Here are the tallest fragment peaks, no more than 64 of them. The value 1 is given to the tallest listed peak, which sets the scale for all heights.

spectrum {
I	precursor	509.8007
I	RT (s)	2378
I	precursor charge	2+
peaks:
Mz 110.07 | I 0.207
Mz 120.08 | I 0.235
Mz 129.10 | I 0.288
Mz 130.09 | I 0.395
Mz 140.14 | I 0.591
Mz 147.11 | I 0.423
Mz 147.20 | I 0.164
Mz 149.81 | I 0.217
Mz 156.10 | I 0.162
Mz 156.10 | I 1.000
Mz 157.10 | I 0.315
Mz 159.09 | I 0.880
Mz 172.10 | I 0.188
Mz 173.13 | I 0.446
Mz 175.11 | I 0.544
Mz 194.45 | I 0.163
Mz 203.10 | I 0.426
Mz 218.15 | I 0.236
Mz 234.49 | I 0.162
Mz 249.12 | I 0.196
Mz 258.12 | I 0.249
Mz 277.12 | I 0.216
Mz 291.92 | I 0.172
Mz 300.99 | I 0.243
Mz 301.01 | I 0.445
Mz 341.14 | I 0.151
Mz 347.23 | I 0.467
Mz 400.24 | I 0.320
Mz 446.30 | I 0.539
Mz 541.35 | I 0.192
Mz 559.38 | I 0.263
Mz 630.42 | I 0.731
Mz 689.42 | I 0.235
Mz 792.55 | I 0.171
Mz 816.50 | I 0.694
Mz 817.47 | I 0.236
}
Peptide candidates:
1) TTWAIVK(lac)K: 0.90
Precursor mass error: +0.9 ppm
Matched intensity: 50%
Cleavages seen: 6 of 7
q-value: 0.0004
Order not shown by the fragments: none
Peak annotations: {"y1-H2O": 129.10, "y1-NH3": 130.09, "y1": 147.11, "immonium W": 159.09, "a2": 175.11, "b2": 203.10, "int(WA)": 258.12, "y2": 347.23, "y6-NH3^2+": 400.24, "y3": 446.30, "y4": 559.38, "y5": 630.42, "y6": 816.50}

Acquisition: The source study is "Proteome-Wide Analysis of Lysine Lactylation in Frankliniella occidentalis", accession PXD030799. The sample under study is from Frankliniella sp. BIOUG14947-G11. The sample: material: whole insect; extract: anti-lactyllysine immunoaffinity enrichment. Protein digestion was performed with trypsin. Instrument: Q Exactive HF (fragmentation by HCD).